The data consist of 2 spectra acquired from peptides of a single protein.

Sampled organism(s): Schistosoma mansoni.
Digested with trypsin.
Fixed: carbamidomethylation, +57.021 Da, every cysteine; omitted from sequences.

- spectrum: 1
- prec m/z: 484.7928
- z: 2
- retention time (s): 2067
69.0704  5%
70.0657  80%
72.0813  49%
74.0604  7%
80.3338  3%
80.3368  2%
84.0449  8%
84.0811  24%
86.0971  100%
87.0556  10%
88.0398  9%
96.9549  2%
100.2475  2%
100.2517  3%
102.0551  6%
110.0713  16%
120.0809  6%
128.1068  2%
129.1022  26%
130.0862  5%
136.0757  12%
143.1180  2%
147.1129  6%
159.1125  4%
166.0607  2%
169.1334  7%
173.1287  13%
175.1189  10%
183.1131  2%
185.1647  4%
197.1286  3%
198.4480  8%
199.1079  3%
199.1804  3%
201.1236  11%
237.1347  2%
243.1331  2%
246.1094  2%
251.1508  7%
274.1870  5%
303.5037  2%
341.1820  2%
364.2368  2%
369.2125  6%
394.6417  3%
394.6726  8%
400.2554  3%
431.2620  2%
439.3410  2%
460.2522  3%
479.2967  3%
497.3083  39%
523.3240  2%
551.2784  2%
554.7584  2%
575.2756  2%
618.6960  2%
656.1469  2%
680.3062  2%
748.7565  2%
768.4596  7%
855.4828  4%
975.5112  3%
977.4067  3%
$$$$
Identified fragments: {"147.1129": "y1", "400.2554": "y4", "497.3083": "y5", "768.4596": "y8", "201.1236": "b2", "129.1022": "y1-H2O", "130.0862": "y1-NH3", "183.1131": "b2-H2O", "341.1820": "b4-H2O", "173.1287": "a2", "169.1334": "int(PV-CO)", "197.1286": "int(PV)", "246.1094": "int(SGT)", "369.2125": "int(GTLP)", "70.0657": "imm(P)", "72.0813": "imm(V)", "74.0604": "imm(T)", "84.0811": "imm(K-NH3)", "86.0971": "imm(L/I)"}
Likeliest peptide: ISGTLPPVGK 99%

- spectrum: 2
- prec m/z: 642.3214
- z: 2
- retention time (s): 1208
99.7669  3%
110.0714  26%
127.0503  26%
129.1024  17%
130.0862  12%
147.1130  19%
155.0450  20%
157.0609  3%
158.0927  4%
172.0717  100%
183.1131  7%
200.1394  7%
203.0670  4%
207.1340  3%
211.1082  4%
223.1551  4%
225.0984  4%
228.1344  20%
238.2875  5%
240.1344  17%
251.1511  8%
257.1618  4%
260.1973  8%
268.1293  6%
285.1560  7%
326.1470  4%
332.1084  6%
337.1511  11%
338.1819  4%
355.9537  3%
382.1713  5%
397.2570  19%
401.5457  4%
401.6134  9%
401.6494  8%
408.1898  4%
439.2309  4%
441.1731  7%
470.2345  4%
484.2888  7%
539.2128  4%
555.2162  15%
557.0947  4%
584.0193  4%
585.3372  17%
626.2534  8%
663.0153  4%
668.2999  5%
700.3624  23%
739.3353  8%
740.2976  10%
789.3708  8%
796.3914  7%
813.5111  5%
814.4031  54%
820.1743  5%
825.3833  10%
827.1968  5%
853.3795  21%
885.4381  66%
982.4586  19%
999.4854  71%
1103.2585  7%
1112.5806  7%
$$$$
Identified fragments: {"147.1130": "y1", "260.1973": "y2", "397.2570": "y3", "484.2888": "y4", "585.3372": "y5", "700.3624": "y6", "814.4031": "y7", "885.4381": "y8", "999.4854": "y9", "1112.5806": "y10", "172.0717": "b2", "285.1560": "b3", "470.2345": "b5", "129.1024": "y1-H2O", "130.0862": "y1-NH3", "796.3914": "y7-H2O", "982.4586": "y9-NH3", "155.0450": "b2-NH3", "268.1293": "b3-NH3", "382.1713": "b4-NH3", "257.1618": "a3", "200.1394": "int(NL-CO)", "223.1551": "int(HI-CO)", "225.0984": "int(SH)", "228.1344": "int(NL)", "251.1511": "int(HI)", "326.1470": "int(TSH)", "338.1819": "int(SHI)", "439.2309": "int(TSHI)", "441.1731": "int(DTSH)", "110.0714": "imm(H)"}
Likeliest peptide: GNLNANDTSHIK 99%

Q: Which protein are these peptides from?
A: Galectin domain-containing protein (A0A3Q0KNB5).

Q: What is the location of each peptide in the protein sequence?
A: ISGTLPPVGK (265-274), GNLNANDTSHIK (284-295).

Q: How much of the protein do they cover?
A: Sequence coverage is 2% (22 of 1156 residues).